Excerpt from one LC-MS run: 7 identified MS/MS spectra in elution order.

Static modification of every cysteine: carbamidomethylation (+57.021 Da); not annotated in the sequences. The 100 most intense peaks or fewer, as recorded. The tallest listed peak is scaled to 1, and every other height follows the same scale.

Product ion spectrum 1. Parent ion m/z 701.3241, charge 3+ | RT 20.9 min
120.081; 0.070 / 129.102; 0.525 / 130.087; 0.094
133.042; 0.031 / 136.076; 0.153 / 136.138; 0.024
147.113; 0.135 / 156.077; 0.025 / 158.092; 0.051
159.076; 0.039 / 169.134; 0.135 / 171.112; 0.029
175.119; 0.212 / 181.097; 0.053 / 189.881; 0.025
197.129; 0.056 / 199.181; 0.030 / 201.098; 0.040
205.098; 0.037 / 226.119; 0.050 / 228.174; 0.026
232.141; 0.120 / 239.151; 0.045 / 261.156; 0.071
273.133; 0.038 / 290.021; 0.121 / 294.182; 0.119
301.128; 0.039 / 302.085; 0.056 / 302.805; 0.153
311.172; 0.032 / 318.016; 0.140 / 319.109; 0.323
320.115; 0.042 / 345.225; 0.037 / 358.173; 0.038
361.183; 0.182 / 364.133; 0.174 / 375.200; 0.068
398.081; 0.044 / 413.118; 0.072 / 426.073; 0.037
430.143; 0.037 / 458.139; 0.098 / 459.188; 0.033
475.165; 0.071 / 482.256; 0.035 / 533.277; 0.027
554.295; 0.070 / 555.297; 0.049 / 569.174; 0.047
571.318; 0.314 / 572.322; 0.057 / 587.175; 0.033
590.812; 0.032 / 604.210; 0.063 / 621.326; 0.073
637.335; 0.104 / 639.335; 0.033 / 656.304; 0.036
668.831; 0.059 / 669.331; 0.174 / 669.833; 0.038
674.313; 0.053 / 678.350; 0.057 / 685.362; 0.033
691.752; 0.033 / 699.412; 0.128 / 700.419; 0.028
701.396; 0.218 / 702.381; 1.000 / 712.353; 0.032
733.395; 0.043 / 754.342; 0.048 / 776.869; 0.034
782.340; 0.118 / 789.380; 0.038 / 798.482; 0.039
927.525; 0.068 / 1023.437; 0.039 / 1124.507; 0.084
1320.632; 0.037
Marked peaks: immonium F at 120.081, y1-H2O at 129.102, y1-NH3 at 130.087, immonium C(cam) at 133.042, y1 at 147.113, b2-H2O at 239.151, y2 at 294.182, y5 at 621.326, y6 at 678.350, a7 at 754.342, b7 at 782.340, y7-NH3 at 789.380, y10 at 1124.507, y12 at 1320.632
Interpretation: KQNGGCHPVTGCQGPTEFK, probability 90%
Cleavages seen: 6 of 18
Protein: Secreted 5'-nucleotidase (PMI0047, B4F2Y3)
Neutral mass: 2100.950 Da
Order taken from the database: K1-H7, P8-V9, T10-Q13, P15-E17

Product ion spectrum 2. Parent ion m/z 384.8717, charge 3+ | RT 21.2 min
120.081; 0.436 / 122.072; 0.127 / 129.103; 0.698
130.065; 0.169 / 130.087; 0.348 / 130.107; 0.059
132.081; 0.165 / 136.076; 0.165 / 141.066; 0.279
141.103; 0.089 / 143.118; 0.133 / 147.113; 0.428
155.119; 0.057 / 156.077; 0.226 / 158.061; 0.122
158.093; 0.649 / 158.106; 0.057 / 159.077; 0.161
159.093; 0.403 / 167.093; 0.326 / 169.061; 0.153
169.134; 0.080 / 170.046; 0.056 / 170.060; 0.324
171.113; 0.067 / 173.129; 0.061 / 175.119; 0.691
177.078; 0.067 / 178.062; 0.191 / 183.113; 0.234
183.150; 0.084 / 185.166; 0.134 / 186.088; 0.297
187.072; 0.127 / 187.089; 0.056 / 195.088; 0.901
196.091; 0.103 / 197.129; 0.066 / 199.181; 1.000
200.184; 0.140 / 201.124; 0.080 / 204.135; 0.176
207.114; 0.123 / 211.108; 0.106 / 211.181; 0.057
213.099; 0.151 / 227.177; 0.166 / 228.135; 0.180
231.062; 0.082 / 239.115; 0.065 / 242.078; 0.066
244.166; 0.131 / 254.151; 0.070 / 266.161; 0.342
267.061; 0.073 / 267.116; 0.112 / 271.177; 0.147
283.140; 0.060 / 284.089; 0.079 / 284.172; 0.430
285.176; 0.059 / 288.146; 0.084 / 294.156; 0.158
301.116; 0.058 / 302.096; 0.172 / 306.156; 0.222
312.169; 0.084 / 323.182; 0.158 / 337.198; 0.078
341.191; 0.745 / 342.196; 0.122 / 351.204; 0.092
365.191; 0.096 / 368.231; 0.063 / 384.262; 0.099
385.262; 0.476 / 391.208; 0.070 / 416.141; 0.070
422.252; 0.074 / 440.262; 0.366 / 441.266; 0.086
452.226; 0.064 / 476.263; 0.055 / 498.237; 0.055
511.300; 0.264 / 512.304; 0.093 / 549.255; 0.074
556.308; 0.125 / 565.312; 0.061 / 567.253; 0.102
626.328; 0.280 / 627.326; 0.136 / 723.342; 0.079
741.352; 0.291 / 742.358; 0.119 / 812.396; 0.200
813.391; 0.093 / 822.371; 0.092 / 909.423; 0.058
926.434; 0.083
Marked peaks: y1-H2O at 129.103, y1-NH3 at 130.087, y1-H2O M+1 at 130.107, y1 at 147.113, a2 at 199.181, a2 M+1 at 200.184, b2 at 227.177, int. AVG at 228.135, y2-H2O at 266.161, y2 at 284.172, y2 M+1 at 285.176, int. VGH at 294.156, int. NAD at 301.116, int. ADD at 302.096, y3-H2O at 323.182, y3 at 341.191, y3 M+1 at 342.196, int. AVGH at 365.191, int. NADD at 416.141, y4-H2O at 422.252, y4 at 440.262, y4 M+1 at 441.266, y5 at 511.300, y5 M+1 at 512.304, y6 at 626.328, y6 M+1 at 627.326, y7-H2O at 723.342, y7 at 741.352, y7 M+1 at 742.358, y8 at 812.396, y9 at 926.434
Interpretation: IINADDAVGHK, probability 99%
Cleavages seen: 9 of 10
Protein: UDP-N-acetylmuramoyl-L-alanyl-D-glutamate--2,6-diaminopimelate ligase (murE, B4F116)
Neutral mass: 1151.593 Da
Order taken from the database: none

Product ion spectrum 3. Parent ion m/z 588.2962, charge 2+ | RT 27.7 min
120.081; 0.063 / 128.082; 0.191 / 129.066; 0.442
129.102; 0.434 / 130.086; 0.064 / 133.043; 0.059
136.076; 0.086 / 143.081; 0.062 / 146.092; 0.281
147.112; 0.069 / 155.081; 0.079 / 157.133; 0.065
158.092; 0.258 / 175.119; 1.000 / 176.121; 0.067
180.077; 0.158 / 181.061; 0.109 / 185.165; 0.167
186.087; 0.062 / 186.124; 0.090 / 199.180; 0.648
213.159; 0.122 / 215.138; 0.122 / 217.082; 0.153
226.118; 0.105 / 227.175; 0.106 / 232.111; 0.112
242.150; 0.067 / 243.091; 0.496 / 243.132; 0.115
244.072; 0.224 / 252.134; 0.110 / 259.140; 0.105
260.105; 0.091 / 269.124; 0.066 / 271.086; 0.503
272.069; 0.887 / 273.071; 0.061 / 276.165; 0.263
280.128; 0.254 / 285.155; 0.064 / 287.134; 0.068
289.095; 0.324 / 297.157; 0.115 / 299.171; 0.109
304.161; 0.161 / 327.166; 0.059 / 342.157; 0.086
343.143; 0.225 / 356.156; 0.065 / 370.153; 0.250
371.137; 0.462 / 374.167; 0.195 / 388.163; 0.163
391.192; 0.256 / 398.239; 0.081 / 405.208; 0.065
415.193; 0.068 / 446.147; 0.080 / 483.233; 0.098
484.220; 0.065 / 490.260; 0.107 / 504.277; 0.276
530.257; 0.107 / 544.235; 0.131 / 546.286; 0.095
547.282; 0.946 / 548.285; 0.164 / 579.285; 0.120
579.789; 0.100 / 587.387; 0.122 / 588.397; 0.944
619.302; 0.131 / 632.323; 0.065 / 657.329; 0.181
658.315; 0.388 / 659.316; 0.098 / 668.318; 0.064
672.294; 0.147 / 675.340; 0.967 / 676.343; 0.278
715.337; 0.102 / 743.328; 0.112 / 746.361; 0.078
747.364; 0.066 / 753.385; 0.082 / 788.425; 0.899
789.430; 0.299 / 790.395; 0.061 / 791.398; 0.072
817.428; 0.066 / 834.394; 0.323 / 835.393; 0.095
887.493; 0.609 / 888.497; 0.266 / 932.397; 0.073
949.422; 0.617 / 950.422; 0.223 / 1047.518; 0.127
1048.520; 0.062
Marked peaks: immonium C(cam) at 133.043, y1-NH3 at 158.092, y1 at 175.119, y1 M+1 at 176.121, int. VI-CO at 185.165, int. QG at 186.087, int. VI at 213.159, int. SE at 217.082, int. CV-CO at 232.111, int. IQ at 242.150, int. CV at 260.105, b2-H2O at 271.086, b2-NH3 at 272.069, b2-NH3 M+1 at 273.071, int. QGV at 285.155, y2-NH3 at 287.134, b2 at 289.095, int. IQG at 299.171, y2 at 304.161, b3-H2O at 370.153, b3-NH3 at 371.137, y3-NH3 at 374.167, b3 at 388.163, y3 at 391.192, int. VIQG at 398.239, b4-H2O at 483.233, b4-NH3 at 484.220, y4 at 490.260, y5-NH3 at 530.257, y5 at 547.282, y5 M+1 at 548.285, precursor-H2O++ at 579.285, precursor-H2O++ M+1 at 579.789, y6-H2O at 657.329, y6-NH3 at 658.315, y6-NH3 M+1 at 659.316, b6-H2O at 668.318, y6 at 675.340, y6 M+1 at 676.343, y7 at 788.425, y7 M+1 at 789.430, y8 at 887.493, y8 M+1 at 888.497, y9 at 1047.518, y9 M+1 at 1048.520
Interpretation: QCVIQGVSER, probability 99%
Cleavages seen: 9 of 9
Protein: Anti-sigma factor antagonist (PMI3659, B4EXK9)
Neutral mass: 1174.578 Da
Order taken from the database: none

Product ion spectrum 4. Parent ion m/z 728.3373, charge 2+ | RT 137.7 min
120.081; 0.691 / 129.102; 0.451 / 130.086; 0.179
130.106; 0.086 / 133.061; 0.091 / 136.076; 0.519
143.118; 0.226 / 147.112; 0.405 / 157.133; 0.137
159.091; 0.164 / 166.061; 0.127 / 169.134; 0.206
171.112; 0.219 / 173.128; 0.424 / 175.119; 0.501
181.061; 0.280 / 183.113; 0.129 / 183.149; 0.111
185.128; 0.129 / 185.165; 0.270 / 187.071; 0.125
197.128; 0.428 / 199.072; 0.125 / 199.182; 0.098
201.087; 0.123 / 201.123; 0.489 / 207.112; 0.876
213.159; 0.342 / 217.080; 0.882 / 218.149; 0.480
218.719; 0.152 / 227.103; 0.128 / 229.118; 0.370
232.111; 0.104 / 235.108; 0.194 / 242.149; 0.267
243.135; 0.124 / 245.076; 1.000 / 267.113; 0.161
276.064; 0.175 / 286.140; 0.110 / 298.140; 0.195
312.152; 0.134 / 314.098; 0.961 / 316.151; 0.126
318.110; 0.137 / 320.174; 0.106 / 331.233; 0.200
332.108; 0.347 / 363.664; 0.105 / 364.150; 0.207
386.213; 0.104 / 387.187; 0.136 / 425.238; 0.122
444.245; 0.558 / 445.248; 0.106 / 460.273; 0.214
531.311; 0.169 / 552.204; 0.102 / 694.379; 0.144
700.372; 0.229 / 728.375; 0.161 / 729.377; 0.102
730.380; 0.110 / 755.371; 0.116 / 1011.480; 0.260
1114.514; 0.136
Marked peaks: y1-H2O at 129.102, y1-NH3 at 130.086, y1-H2O M+1 at 130.106, immonium Y at 136.076, y1 at 147.112, y2-NH3 at 201.123, a2 at 217.080, y2 at 218.149, b2 at 245.076, int. SID-H2O at 298.140, b3-H2O at 314.098, int. SID at 316.151, int. DAM at 318.110, y3 at 331.233, b3 at 332.108, int. YAE at 364.150, int. SIDA at 387.187, y4 at 460.273, y5 at 531.311, y6 at 694.379, y9 at 1011.480
Interpretation: DESIDAMYAELAK, probability 99%
Cleavages seen: 9 of 12
Protein: Enoyl-[acyl-carrier-protein] reductase [NADH] (fabI, B4EWL3)
Neutral mass: 1454.660 Da
Order taken from the database: D1-E2, D5-M7

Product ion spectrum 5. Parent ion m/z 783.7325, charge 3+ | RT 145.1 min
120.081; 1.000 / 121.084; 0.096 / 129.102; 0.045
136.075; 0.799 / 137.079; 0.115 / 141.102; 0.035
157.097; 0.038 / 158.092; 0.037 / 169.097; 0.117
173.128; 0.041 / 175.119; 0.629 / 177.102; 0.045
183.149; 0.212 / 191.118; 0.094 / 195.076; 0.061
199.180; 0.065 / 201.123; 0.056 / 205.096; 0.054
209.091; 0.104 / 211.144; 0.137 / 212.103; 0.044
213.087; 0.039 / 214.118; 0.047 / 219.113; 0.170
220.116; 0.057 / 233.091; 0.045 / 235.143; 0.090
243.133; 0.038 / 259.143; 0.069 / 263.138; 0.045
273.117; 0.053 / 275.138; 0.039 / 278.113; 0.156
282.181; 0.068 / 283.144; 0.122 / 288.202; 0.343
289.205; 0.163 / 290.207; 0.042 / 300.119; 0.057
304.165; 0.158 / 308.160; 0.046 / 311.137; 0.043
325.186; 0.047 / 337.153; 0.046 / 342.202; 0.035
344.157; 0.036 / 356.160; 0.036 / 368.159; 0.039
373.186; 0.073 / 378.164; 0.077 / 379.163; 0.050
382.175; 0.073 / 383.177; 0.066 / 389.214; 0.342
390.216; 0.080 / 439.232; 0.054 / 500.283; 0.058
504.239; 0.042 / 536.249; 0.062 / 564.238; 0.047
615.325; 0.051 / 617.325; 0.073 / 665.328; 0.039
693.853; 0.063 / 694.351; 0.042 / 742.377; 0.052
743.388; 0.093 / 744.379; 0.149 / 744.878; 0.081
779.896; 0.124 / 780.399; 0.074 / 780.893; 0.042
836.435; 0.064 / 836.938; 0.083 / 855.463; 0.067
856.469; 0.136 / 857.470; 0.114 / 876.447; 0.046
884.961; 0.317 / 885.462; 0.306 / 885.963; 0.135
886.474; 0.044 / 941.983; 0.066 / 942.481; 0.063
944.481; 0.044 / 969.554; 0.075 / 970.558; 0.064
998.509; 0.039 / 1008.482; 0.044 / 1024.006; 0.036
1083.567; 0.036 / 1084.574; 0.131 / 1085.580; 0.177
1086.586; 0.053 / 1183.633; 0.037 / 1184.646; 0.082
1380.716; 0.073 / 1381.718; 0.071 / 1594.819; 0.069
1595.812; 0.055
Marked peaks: immonium F at 120.081, immonium F M+1 at 121.084, a2 at 129.102, immonium Y at 136.075, immonium Y M+1 at 137.079, b2 at 157.097, y1-NH3 at 158.092, y1 at 175.119, int. GF-CO at 177.102, int. PL-CO at 183.149, int. GF at 205.096, int. PL at 211.144, int. NP at 212.103, int. EL at 243.133, y2-NH3 at 273.117, int. YN at 278.113, int. PLA at 282.181, int. FY-CO at 283.144, b3 at 304.165, int. FY at 311.137, int. NPL at 325.186, int. ATGN at 344.157, int. GFY at 368.159, y3 at 389.214, y3 M+1 at 390.216, y4 at 504.239, y5 at 617.325, y12++ at 693.853, y12++ M+1 at 694.351, y13++ at 744.379, y13++ M+1 at 744.878, y14++ at 779.896, y14++ M+1 at 780.399, y15++ at 836.435, y15++ M+1 at 836.938, y16-NH3++ at 876.447, y16++ at 884.961, y16++ M+1 at 885.462, y16++ M+2 at 885.963, y17++ at 941.983, y17++ M+1 at 942.481
Interpretation: VGFYNPLATGNAEELRLDVDR, probability 99%
Cleavages seen: 12 of 20
Protein: Small ribosomal subunit protein bS16 (rpsP, B4EUW4)
Neutral mass: 2348.176 Da
Order taken from the database: V1-G2, G10-R16, V19-D20

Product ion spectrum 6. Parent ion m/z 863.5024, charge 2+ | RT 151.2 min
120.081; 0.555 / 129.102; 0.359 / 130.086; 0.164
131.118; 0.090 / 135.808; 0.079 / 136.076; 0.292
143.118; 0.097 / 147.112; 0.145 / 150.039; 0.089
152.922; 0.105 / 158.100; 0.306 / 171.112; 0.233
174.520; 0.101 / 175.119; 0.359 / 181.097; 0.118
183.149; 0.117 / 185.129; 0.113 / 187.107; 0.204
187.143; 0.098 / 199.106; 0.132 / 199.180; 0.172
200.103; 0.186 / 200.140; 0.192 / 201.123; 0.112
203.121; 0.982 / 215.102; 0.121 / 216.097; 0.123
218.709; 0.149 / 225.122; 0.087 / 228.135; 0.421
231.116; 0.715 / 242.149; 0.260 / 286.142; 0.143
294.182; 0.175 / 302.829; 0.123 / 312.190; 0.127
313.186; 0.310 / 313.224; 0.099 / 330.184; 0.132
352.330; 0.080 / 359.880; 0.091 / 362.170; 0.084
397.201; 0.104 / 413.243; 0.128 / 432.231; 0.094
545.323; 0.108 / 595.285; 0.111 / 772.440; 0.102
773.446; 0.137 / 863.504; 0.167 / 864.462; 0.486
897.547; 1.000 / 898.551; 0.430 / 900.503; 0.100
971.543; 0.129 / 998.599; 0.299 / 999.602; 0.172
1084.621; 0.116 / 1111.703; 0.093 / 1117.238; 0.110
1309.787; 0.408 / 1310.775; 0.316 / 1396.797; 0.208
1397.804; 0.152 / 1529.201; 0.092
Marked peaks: y1 at 175.119, a2 at 203.121, b2 at 231.116, int. SPT at 286.142, int. PTL-H2O at 294.182, int. PTL at 312.190, int. LAQ at 313.186, b3 at 330.184, int. PTLT at 413.243, precursor++ at 863.504, y8 at 897.547, y8 M+1 at 898.551, y9 at 998.599, y9 M+1 at 999.602, y12 at 1309.787
Interpretation: MVVSPTLTPILAQSLR, probability 90%
Cleavages seen: 6 of 15
Protein: Pleiotrophic regulation of anaerobic respiration: response regulator for nar, frd, dms and tor genes (narL, B4EWG0)
Neutral mass: 1724.990 Da
Order taken from the database: M1-V2, P5-L7, P9-L15
Likely interfering peptide: VAGLSQSIAQNIIAWR/2 at m/z 863.98, with b2 at 171.112, b3 at 228.135, y4 at 545.323, y7 at 900.503, y8 at 971.543, y9 at 1084.621

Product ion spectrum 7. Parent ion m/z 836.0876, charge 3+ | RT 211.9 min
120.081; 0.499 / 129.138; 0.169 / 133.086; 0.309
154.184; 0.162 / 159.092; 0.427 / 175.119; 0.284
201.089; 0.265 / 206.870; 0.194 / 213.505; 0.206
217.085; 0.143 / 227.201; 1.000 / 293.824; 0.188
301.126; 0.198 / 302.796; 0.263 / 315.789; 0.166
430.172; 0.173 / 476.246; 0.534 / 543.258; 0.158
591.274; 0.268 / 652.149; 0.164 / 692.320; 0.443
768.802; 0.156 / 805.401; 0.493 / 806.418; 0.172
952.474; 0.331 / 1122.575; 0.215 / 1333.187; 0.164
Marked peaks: immonium F at 120.081, immonium W at 159.092, y1 at 175.119, int. AE at 201.089, b2 at 301.126, b3 at 430.172, y4 at 476.246, b4 at 543.258, y5 at 591.274, y6 at 692.320, y7 at 805.401, y8 at 952.474, y10 at 1122.575
Interpretation: WNEIGVDVVAEATGLFLTDETAR, probability 90%
Cleavages seen: 10 of 22
Protein: Glyceraldehyde-3-phosphate dehydrogenase (gapA, B4EXT7)
Neutral mass: 2505.241 Da
Order taken from the database: W1-N2, G5-T13, G14-L15, E20-A22

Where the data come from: The study's record names Candida albicans and Proteus mirabilis HI4320. Sample details: strain: HI4320; medium: KBM cell culture medium; treatment: none (unconditioned medium); time: 5 h. Enzyme: trypsin. MS used: Q Exactive HF.